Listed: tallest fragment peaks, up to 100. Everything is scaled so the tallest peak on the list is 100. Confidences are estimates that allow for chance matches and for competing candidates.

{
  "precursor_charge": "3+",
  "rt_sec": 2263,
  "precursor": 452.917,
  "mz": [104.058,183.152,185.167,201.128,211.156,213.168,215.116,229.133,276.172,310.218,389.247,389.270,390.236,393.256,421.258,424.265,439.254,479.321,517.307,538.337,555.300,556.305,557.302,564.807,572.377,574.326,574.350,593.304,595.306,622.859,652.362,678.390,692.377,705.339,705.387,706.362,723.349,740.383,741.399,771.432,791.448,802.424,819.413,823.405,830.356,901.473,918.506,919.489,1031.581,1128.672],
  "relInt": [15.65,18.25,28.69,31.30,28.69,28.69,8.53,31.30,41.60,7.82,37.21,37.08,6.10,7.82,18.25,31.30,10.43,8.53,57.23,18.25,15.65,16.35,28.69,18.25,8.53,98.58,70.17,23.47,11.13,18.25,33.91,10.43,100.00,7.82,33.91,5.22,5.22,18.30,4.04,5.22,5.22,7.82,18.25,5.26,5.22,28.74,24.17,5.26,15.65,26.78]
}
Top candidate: VEPLVNMGQITR - near certain, 99%
Explained intensity: 48% | Cleavages seen: 9 of 11 | Neutral mass: 1355.729 Da | Residues the ladder does not order: V1-E2, T11-R12
Labelled peaks: 201.128 is a2; 276.172 is y2; 389.247 is y3; 421.258 is b4-H2O; 439.254 is b4; 517.307 is y4; 538.337 is b5; 555.300 is internal-PLVNM; 556.305 is y5-H2O; 557.302 is y5-NH3; 564.807 is y10²⁺; 574.326 is y5; 652.362 is b6; 705.387 is y6; 819.413 is y7; 823.405 is b8-NH3; 901.473 is y8-NH3; 918.506 is y8; 1031.581 is y9

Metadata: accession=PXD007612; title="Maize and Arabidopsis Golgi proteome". Species in the dataset: Arabidopsis thaliana and Zea mays. Proteins were cut into peptides with trypsin. Measured on TripleTOF 5600.